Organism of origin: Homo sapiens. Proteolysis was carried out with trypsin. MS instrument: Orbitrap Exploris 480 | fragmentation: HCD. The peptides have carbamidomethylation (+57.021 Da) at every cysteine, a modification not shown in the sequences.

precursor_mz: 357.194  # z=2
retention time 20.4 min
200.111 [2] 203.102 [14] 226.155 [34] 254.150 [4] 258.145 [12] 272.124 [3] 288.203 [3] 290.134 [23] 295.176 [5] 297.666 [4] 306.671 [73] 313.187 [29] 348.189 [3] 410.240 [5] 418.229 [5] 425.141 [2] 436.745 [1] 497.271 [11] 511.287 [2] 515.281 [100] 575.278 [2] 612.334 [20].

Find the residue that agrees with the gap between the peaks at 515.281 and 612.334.
Gap of 97.053 observed, consistent with residue mass 97.053 for proline (P).

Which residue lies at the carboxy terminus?
It is lysine (K).

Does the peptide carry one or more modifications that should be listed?
Nope.

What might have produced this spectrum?
TPPSSPK
Probability correct: 95%

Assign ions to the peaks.
y5 515.281
y6++ 306.671
y2-H2O 226.155
y3-H2O 313.187
y6 612.334
y5++ 258.145
y5-H2O 497.271
y4 418.229
y6-H2O++ 297.666
internal PSS 272.124
p-H2O++ 348.189

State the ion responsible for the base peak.
The peak at m/z 515.281 belongs to y5, i.e. the last 5 residues (PSSPK), charge 1+.

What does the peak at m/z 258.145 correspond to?
mz=258.145; ion=y5++; description=the last 5 residues (PSSPK), charge 2+